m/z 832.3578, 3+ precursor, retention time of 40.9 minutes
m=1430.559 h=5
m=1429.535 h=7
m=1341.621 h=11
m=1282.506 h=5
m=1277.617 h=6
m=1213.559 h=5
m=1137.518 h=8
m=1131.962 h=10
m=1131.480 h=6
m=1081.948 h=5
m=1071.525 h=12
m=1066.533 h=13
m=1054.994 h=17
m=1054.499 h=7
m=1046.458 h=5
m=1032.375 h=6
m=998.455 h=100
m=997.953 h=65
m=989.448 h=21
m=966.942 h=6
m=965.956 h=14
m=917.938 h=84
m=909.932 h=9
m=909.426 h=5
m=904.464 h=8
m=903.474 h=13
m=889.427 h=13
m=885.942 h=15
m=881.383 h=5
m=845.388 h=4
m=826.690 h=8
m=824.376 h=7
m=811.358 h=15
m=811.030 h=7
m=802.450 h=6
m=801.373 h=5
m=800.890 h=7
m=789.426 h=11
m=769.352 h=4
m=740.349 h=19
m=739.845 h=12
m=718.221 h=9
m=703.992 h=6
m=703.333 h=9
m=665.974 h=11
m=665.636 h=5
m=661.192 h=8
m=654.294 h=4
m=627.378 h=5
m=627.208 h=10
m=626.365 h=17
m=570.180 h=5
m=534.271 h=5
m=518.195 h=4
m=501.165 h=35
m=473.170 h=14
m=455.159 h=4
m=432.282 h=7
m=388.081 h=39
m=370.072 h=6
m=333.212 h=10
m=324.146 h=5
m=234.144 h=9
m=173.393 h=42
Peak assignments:
* 234.144 = y2 +SK
* 333.212 = y3 +V
* 432.282 = y4 +V
* 626.365 = y6 +GH
* 789.426 = y7 +Y
* 903.474 = y8 +N
* 1066.533 = y9 +Y
* 1213.559 = y10 +M[+15.9949]
* 1341.621 = y12 +GA
* 739.845 = y13++ +H
* 889.427 = y15++ +IW
* 917.938 = y16++ +G
* 997.953 = y17++ +C[+57.0215]
* 1054.499 = y18++ +L
* 703.333 = y18+++
* 388.081 = b3 +C[+39.9949]DE
* 501.165 = b4 +L
* 661.192 = b5 +C[+57.0215]
* 718.221 = b6 +G
* 1282.506 = b11
* 1429.535 = b12 +M[+15.9949]
* 1081.948 = b18++
* 1131.480 = b19++ +V
* 824.376 = y14-NH3++
* 885.942 = y16-CH4SO++
* 909.426 = y16-NH3++
* 965.956 = y17-CH4SO++
* 989.448 = y17-NH3++
* 370.072 = b3-H2O
* 473.170 = a4
* 811.030 = prec-CH4SO+++
* 826.690 = prec-NH3+++
* 324.146 = internal-WH
* 518.195 = internal-DELC[+57.0215]
* 740.349 = y13++ iso1
* 811.358 = prec-CH4SO+++ iso1
* 909.932 = y16-NH3++ iso1
* 998.455 = y17++ iso1
Possible sequences:
* C[+39.9949]DELC[+57.0215]GIWHGAM[+15.9949]YNYGHVVSK: medium, 70%
Neutral mass: 2494.052 Da

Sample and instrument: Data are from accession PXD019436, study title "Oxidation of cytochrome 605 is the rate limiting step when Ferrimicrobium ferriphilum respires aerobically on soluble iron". Taxon: Ferrimicrobium acidiphilum DSM 19497. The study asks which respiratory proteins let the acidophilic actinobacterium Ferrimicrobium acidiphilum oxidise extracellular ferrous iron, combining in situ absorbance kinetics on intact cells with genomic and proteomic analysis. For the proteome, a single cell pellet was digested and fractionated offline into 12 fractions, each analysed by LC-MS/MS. Sample conditions: run type: fraction series; strain: DSM 19497; material: cells; fraction: basic reverse phase fraction 02. Enzymatic digestion was performed using trypsin. The instrument in this experiment was Orbitrap Fusion; ions were fragmented by HCD.